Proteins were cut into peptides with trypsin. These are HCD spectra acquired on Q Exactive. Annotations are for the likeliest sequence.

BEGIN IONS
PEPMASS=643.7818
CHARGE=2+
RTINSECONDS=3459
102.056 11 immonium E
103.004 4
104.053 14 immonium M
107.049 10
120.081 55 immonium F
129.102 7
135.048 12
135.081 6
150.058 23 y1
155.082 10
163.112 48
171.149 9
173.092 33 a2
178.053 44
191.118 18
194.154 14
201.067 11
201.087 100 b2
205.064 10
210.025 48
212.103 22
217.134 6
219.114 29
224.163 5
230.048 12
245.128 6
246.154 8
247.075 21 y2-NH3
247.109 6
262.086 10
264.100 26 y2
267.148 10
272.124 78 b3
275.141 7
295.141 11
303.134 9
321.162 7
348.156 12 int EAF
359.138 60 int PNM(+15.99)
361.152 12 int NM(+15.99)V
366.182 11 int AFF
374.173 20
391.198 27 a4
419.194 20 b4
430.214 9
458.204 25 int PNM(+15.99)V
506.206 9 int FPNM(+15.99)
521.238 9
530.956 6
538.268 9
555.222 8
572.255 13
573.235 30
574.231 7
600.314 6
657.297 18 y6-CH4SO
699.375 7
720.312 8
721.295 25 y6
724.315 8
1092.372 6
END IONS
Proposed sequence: AEAFFPNM(+15.99)VNM
Chance of being right: 0.99
Lower-ranked matches: none found
Chemical formula: C57H83N13O17S2
Error: +1.5 ppm
Share of listed intensity explained: 52%
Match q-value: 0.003
Protein match: Protein-arginine deiminase type-4 (PADI4, Q9UM07)
Position in protein: 579-589
Cleavage: one end was not made by the enzyme